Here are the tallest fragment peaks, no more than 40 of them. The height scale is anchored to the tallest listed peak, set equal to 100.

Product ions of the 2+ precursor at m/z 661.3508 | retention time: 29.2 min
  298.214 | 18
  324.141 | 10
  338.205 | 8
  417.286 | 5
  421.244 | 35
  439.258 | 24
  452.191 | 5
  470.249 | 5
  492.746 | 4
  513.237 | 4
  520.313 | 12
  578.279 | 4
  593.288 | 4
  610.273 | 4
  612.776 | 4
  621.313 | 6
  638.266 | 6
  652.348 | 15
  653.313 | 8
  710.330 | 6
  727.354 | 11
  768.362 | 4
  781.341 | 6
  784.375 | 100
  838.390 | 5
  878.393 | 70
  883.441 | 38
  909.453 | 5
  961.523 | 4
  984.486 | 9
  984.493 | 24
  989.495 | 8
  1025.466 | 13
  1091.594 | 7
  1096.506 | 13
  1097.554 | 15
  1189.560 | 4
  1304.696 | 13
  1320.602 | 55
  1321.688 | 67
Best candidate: (-18.01)-ELLTVGQEHWK
Est. probability: 0.70
Other possibilities: none
Precursor neutral mass: 1320.687 Da
Fragment matches:
* 470.249 = y3
* 727.354 = y5
* 784.375 = y6
* 883.441 = y7
* 984.493 = y8
* 492.746 = y8++
* 1097.554 = y9
* 338.205 = b3
* 439.258 = b4
* 989.495 = b9
* 710.330 = y5-NH3
* 421.244 = b4-H2O
* 520.313 = b5-H2O
* 652.348 = precursor-H2O++
* 1321.688 = precursor
* 452.191 = int(GQEH)

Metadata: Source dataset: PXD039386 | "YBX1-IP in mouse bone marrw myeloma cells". This sample is of Mus musculus origin. Sample details: material: bone marrow myeloma cells; treatment: immunoprecipitation with anti-YBX1 antibody; extract: YBX1 immunoprecipitate, in-gel trypsin digest. For digestion, trypsin was used. MS2 spectra: CID, acquired on Q Exactive HF.